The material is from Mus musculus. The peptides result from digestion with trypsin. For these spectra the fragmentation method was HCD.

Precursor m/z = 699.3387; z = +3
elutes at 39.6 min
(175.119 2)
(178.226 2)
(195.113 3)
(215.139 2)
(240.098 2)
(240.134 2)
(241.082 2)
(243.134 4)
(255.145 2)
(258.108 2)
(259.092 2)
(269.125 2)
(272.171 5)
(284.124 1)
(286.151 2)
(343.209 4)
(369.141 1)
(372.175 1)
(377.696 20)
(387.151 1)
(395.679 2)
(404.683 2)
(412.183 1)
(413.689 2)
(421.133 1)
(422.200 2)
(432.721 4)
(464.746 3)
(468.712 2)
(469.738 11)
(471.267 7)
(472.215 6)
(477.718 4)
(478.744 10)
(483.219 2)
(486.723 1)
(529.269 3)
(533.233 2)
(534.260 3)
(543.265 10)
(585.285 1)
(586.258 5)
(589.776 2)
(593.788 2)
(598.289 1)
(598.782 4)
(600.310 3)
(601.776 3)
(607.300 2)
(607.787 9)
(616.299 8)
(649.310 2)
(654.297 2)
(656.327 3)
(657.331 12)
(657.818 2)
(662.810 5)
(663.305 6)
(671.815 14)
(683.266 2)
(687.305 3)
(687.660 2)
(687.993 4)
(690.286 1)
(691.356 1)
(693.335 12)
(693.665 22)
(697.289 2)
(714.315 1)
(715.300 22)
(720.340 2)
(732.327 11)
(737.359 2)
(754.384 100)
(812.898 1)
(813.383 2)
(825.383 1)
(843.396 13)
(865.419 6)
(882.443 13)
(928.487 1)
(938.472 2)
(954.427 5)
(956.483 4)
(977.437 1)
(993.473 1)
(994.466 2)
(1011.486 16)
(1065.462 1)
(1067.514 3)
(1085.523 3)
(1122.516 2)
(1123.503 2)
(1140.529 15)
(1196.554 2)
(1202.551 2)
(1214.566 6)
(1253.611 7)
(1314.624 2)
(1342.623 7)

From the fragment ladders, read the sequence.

The precursor, m/z 699.3387 with charge state 3+, has neutral mass 2094.994 Da.

y series (read from the C-terminus; start 19.018, water plus a proton):
y1 175.119: +156.101 = R
y2 272.171: +97.052 = P
y3 343.209: +71.038 = A
y4 471.267: +128.058 = Q
y5 600.310: +129.043 = E
y6 657.331: +57.021 = G
y7 754.384: +97.053 = P
y8 882.443: +128.059 = Q
y9 1011.486: +129.043 = E
y10 1140.529: +129.043 = E
y11 1253.611: +113.082 = L/I
From the final y ion to the full peptide (MH+): 842.39 = a gap of unknown composition

The b series goes from the N-terminus, and its starting value is a proton (1.007):
b2 286.151: +285.144 = a gap, perhaps E + R, or V + W
b 472.215: +186.064 = a gap, perhaps W, or A + D, or E + G
b 586.258: +114.043 = N
b 715.300: +129.042 = E
b 843.396: +128.096 = K
b 956.483: +113.087 = L/I
b 1085.523: +129.040 = E
b 1214.566: +129.043 = E
b 1342.623: +128.057 = Q

Sequence with mass gaps: [gap 285.144][gap 186.064]NEKLEEQPGEQAPR. L stands for leucine or isoleucine, which have the same mass.

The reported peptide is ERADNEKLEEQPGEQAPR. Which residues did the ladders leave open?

ER accounts for the 285.144 gap (calc. 285.144).
AD accounts for the 186.064 gap (calc. 186.064).
Calculated mass 2094.993 Da; observed 2094.994 Da.

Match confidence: 99%
Labelled peaks: 175.119 -> y1; 215.139 -> int(LE-CO); 240.098 -> int(EQ-H2O); 241.082 -> int(EE-H2O); 243.134 -> int(LE); 255.145 -> y2-NH3; 258.108 -> int(EQ); 259.092 -> int(EE); 269.125 -> b2-NH3; 272.171 -> y2; 284.124 -> int(PGE); 286.151 -> b2; 343.209 -> y3; 369.141 -> int(EEQ-H2O); 372.175 -> int(LEE); 377.696 -> y7 2+; 387.151 -> int(EEQ); 412.183 -> int(EQPG); 413.689 -> b7-NH3 2+; 422.200 -> b7 2+; 432.721 -> y8-H2O 2+; 469.738 -> b8-H2O 2+; 471.267 -> y4; 472.215 -> b4; 478.744 -> b8 2+; 483.219 -> int(PGEQA); 534.260 -> b9-H2O 2+; 543.265 -> b9 2+; 586.258 -> b5; 598.782 -> b10-H2O 2+; 600.310 -> y5; 607.787 -> b10 2+; 656.327 -> y17 3+; 657.331 -> y6; 662.810 -> b11-H2O 2+; 663.305 -> b11-NH3 2+; 671.815 -> b11 2+; 687.305 -> a6; 691.356 -> y12 2+; 693.335 -> prec-H2O 3+; 693.665 -> prec-NH3 3+; 697.289 -> b6-H2O; 715.300 -> b6; 720.340 -> b12 2+; 737.359 -> y7-NH3; 754.384 -> y7; 812.898 -> y14 2+; 825.383 -> b7-H2O; 843.396 -> b7; 865.419 -> y8-NH3; 882.443 -> y8; 928.487 -> a8; 938.472 -> b8-H2O; 956.483 -> b8; 993.473 -> y9-H2O; 994.466 -> y9-NH3; 1011.486 -> y9; 1067.514 -> b9-H2O; 1085.523 -> b9; 1122.516 -> y10-H2O; 1123.503 -> y10-NH3; 1140.529 -> y10; 1196.554 -> b10-H2O; 1214.566 -> b10; 1253.611 -> y11; 1314.624 -> a11; 1342.623 -> b11